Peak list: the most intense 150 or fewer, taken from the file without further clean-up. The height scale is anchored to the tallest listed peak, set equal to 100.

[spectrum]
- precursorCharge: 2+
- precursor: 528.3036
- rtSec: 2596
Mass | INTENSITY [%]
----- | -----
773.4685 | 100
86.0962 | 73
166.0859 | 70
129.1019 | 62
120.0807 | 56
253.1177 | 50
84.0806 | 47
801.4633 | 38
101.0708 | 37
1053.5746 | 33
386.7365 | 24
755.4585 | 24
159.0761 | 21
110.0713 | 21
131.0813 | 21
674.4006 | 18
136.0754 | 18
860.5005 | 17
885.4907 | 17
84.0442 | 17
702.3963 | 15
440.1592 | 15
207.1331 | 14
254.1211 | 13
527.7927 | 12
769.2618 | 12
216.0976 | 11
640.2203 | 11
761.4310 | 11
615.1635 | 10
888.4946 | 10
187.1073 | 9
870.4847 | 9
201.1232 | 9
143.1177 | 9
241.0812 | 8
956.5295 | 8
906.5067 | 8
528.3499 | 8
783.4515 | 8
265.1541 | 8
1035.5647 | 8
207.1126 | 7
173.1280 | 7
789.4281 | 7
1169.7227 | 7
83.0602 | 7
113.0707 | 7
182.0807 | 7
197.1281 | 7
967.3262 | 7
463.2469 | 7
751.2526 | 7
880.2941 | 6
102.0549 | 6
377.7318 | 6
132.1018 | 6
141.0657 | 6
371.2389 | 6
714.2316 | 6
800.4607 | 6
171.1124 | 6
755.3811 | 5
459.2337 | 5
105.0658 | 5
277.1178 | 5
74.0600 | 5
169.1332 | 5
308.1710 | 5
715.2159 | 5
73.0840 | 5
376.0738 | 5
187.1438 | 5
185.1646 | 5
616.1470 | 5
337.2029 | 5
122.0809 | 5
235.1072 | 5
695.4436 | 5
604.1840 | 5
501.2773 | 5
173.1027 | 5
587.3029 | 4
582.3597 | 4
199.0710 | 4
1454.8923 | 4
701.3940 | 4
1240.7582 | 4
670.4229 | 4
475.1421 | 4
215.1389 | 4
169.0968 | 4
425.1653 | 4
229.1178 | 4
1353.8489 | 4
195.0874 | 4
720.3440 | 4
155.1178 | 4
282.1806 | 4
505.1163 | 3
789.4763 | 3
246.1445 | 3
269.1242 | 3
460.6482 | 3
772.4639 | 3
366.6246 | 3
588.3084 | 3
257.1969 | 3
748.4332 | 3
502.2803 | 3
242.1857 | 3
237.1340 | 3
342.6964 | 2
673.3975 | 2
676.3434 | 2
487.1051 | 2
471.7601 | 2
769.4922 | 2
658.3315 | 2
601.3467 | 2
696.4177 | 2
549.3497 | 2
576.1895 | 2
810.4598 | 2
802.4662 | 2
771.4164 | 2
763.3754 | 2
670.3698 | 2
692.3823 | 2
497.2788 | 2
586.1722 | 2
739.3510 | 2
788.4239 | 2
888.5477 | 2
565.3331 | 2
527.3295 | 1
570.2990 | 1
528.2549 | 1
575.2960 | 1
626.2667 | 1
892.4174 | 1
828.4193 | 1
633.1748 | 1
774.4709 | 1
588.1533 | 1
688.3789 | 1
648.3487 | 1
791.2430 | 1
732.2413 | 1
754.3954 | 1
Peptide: VAHKLFNNL [0.50]
Measured neutral mass: 1054.593 Da
Annotated peaks:
84.0806 → imm K-NH3
86.0962 → imm L/I
110.0713 → imm H
120.0807 → imm F
132.1018 → y1
143.1177 → a2
171.1124 → b2
229.1178 → y2-NH3
246.1445 → y2
308.1710 → b3
549.3497 → b5
696.4177 → b6
748.4332 → y6
810.4598 → b7
885.4907 → y7
956.5295 → y8

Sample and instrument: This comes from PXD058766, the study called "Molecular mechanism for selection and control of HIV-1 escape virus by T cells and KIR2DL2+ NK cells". Species listed for the study: Homo sapiens and Human immunodeficiency virus 1. Sample details: strain: CD4.221-C*12:02; material: B lymphoblastoid cells; treatment: HIV-1 NL4-3 infection; genotype: virus wild type; time: 3 days post infection; extract: HLA class I peptides (W6/32 immunoprecipitation); fraction: odd fraction pool. Take into account that no protease digestion was applied to these peptides. The experiment used Q Exactive HF as its mass spectrometer.